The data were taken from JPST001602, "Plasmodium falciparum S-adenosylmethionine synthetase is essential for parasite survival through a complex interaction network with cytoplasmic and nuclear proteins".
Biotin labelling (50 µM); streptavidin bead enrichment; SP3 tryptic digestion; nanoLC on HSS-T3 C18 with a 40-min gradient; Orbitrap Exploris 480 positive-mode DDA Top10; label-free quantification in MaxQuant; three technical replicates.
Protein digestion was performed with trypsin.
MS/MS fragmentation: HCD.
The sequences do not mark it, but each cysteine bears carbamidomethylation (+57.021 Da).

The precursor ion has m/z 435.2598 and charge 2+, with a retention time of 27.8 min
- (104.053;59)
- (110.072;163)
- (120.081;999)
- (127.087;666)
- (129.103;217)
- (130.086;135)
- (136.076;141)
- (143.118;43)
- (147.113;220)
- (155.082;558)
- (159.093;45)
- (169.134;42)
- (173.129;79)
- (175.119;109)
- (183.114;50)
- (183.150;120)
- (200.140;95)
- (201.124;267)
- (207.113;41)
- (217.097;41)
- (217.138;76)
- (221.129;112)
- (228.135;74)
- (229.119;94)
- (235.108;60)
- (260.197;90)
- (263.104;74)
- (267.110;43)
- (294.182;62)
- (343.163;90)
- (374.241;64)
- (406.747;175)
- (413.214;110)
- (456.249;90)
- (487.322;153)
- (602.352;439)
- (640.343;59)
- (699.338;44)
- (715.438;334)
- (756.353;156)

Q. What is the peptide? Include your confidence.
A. GPIDLNLK
Confidence in the match: 99%

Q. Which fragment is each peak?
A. 147.113 -> y1+, 260.197 -> y2+, 374.241 -> y3+, 487.322 -> y4+, 602.352 -> y5+, 715.438 -> y6+, 406.747 -> y7++, 155.082 -> b2+, 129.103 -> y1-H2O+, 130.086 -> y1-NH3+, 127.087 -> a2+, 200.140 -> int(LN-CO), 201.124 -> int(ID-CO), 228.135 -> int(LN), 229.119 -> int(ID), 343.163 -> int(DLN), 456.249 -> int(IDLN)

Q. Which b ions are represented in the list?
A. b2.